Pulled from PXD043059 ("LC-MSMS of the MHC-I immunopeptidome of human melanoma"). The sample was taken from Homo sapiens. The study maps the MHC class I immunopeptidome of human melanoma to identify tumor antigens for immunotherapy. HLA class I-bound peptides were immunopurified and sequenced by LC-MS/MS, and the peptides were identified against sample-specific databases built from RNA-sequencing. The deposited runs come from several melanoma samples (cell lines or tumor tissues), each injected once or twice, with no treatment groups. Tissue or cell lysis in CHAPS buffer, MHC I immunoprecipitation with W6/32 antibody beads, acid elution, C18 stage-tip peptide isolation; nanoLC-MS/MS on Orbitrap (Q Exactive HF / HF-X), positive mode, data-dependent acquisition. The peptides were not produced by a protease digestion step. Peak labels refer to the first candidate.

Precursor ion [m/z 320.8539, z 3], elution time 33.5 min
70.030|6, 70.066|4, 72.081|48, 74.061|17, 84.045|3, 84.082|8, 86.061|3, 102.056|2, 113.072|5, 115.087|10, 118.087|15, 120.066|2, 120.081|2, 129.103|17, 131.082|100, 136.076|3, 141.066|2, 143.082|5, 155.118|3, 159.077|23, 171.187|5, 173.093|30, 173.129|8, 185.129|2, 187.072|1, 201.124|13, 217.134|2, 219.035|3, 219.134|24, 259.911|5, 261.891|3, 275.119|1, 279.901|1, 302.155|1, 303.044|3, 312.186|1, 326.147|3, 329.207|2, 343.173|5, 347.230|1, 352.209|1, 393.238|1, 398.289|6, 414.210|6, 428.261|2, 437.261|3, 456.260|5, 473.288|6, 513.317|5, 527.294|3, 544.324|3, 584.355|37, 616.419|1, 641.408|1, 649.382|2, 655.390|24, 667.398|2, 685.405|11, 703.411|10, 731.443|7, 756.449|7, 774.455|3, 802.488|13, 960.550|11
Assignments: 72.08 (imm V), 74.06 (imm T), 201.12 (y2-H2O), 219.13 (y2), 352.21 (y7++), 428.26 (b9++), 437.26 (y9++), 513.32 (b5), 584.36 (b6), 667.40 (b7-H2O), 685.41 (b7), 703.41 (y7), 756.45 (y8-H2O), 774.46 (y8), 960.55 (precursor)
Rank 1: SVAVRATGLS, secure
PTMs: none
Explained intensity: 34%
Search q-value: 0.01
From protein: Zinc finger protein 469 (ZNF469, Q96JG9)
Protein positions: 2280-2289
Species: Homo sapiens
Observed mass: 959.540 Da
Order not fixed by the main ion series: V4-R5